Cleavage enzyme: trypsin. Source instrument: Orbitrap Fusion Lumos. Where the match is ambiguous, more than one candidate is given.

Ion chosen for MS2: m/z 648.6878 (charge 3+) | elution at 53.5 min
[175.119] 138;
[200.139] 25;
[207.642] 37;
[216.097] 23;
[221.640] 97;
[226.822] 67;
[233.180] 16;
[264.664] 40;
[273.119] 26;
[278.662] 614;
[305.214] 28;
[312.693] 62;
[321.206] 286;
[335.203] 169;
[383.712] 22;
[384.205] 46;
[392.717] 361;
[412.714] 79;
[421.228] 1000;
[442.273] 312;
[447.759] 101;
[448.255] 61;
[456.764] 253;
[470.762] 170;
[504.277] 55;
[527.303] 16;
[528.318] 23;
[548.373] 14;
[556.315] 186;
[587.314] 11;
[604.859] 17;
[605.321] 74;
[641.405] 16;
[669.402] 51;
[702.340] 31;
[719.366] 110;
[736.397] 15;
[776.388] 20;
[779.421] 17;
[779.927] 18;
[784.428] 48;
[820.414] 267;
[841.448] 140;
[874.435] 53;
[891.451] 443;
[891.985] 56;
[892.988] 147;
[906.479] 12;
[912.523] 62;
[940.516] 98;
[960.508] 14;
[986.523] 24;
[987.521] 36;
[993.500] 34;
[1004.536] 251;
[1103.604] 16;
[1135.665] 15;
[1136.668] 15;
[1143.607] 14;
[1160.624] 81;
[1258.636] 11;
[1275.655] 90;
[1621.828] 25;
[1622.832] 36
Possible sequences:
1) (tmtpro)-HNIDGVIATNTTLDR [0.99]
Mods: a TMTpro tag on the N-terminus
Elemental formula: C76[13C]7H139N23[15N]2O28
Error: +1.0 ppm
Intensity explained: 78%
Bonds covered: 12 of 14
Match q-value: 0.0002
Order taken from the database: T12-D14
Annotated peaks: 175.119: y1, 216.097: TN internal, 221.640: b1++, 273.119: y2-NH3, 278.662: b2++, 305.214: whole tag, 335.203: b3++, 383.712: b4-H2O++, 384.205: b4-NH3++, 392.717: b4++, 412.714: b5-NH3++, 421.228: b5++, 442.273: b1, 470.762: b6++, 504.277: y4, 527.303: b7++, 528.318: a2, 556.315: b2, 587.314: y5-H2O, 605.321: y5, 641.405: a3, 669.402: b3, 702.340: y6-NH3, 719.366: y6, 784.428: b4, 820.414: y7, 841.448: b5, 891.451: y8, 912.523: a6, 940.516: b6, 986.523: y9-H2O, 1004.536: y9, 1103.604: y10, 1143.607: y11-NH3, 1160.624: y11, 1258.636: y12-NH3, 1275.655: y12